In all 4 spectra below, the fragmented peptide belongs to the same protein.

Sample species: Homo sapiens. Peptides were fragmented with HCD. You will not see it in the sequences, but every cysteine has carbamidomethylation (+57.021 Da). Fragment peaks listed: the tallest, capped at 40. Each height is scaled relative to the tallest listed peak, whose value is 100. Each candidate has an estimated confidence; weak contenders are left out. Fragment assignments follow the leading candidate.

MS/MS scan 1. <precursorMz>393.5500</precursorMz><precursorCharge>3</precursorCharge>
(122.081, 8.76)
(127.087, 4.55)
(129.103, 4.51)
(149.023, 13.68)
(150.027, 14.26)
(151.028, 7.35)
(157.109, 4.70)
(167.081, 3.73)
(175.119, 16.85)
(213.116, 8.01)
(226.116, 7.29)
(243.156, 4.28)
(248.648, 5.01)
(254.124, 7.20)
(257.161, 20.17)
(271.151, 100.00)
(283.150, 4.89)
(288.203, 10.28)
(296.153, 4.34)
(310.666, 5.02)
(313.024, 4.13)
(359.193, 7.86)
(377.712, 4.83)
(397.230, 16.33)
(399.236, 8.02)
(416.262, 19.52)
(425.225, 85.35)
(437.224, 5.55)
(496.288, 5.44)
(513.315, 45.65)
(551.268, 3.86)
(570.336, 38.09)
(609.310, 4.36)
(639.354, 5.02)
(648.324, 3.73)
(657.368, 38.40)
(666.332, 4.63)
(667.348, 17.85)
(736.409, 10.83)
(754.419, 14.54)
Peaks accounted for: 157.109 y1-H2O; 175.119 y1; 213.116 b4++; 226.116 internal PQ; 243.156 a2; 248.648 y4-NH3++; 254.124 b2-NH3; 257.161 y4++; 271.151 b2; 288.203 y2; 296.153 b6-H2O++; 377.712 y7++; 397.230 a4; 399.236 y3-NH3; 416.262 y3; 425.225 b4; 437.224 b9-H2O++; 496.288 y4-NH3; 513.315 y4; 570.336 y5; 609.310 b6; 639.354 y6-H2O; 648.324 b7-H2O; 657.368 y6; 666.332 b7; 736.409 y7-H2O; 754.419 y7
Best hit: RNPGPSGPQLR
Confidence: 99%

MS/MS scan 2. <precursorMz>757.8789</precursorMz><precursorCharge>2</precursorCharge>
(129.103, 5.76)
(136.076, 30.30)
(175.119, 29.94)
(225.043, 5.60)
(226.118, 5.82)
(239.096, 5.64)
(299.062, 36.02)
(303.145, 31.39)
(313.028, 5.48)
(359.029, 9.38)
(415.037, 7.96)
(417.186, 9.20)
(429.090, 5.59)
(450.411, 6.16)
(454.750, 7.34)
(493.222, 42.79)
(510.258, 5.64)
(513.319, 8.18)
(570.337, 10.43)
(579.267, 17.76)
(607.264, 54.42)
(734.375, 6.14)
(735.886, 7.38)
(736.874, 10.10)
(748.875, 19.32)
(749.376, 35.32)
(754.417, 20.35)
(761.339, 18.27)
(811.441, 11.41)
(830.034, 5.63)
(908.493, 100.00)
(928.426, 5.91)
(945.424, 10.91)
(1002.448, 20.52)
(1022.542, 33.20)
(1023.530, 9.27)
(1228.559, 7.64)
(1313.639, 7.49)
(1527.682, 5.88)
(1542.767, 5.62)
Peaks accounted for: 136.076 imm. Y; 175.119 y1; 226.118 internal PQ; 454.750 y9++; 493.222 b3; 513.319 y4; 570.337 y5; 579.267 a4; 607.264 b4; 748.875 p-H2O++; 749.376 p-NH3++; 754.417 y7; 761.339 b6; 811.441 y8; 908.493 y9; 945.424 b8; 1002.448 b9; 1022.542 y10
Best hit: (+42.01)-MYRNPGPSGPQLR
Confidence: 99%

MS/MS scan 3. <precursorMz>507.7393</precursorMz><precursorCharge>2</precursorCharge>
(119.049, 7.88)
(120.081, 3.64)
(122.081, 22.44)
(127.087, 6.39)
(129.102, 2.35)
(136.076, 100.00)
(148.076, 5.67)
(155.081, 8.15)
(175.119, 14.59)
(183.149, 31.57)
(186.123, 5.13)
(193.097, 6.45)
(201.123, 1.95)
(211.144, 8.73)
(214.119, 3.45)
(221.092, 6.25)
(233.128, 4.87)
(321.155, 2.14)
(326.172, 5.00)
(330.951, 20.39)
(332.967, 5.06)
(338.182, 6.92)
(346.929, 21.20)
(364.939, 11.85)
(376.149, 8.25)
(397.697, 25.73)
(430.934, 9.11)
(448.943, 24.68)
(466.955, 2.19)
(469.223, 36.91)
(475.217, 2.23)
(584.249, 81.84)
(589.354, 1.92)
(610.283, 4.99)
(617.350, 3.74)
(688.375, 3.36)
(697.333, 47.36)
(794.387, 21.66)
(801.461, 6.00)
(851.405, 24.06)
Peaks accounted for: 127.087 internal GP-CO; 136.076 imm. Y; 155.081 internal GP; 175.119 y1; 183.149 internal PL-CO; 193.097 a2; 211.144 internal PL; 221.092 b2; 321.155 y2-NH3; 326.172 internal PLD; 338.182 y2; 397.697 y6++; 469.223 y3; 584.249 y4; 697.333 y5; 794.387 y6; 851.405 y7
Best hit: YGPLDMYR
Confidence: 99%

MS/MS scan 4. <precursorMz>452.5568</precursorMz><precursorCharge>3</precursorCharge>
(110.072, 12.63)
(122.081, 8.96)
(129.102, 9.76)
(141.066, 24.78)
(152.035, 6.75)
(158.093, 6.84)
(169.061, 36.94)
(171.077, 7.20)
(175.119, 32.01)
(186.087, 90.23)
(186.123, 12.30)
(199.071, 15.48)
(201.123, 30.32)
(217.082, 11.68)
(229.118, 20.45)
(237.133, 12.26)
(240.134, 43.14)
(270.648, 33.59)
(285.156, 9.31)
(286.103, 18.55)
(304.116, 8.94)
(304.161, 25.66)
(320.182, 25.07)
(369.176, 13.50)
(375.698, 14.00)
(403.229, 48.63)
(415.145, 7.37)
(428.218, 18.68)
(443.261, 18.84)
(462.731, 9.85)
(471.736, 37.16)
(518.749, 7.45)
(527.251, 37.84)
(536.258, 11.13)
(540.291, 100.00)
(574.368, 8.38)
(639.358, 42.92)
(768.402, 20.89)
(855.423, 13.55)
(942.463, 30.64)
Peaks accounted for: 110.072 imm. H; 158.093 a2; 169.061 b2-NH3; 175.119 y1; 186.087 b2; 199.071 internal ES-H2O; 201.123 internal VE-CO; 217.082 internal ES; 229.118 internal VE; 237.133 internal VH; 270.648 y4++; 285.156 b3; 286.103 internal ESS-H2O; 304.116 internal ESS; 304.161 y2; 320.182 y5++; 375.698 y6-H2O++; 403.229 y3; 428.218 y7++; 462.731 y8-H2O++; 471.736 y8++; 527.251 y9-H2O++; 536.258 y9++; 540.291 y4; 639.358 y5; 768.402 y6; 855.423 y7; 942.463 y8
Best hit: ANVESSEVHVER
Confidence: 99%

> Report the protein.
Syntaxin-12 (STX12, Q86Y82).

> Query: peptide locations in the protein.
YGPLDMYR (3-10), MYRNPGPSGPQLR (8-20), RNPGPSGPQLR (10-20), ANVESSEVHVER (221-232).

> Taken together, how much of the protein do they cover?
Coverage: 30 of 276 residues, 11%.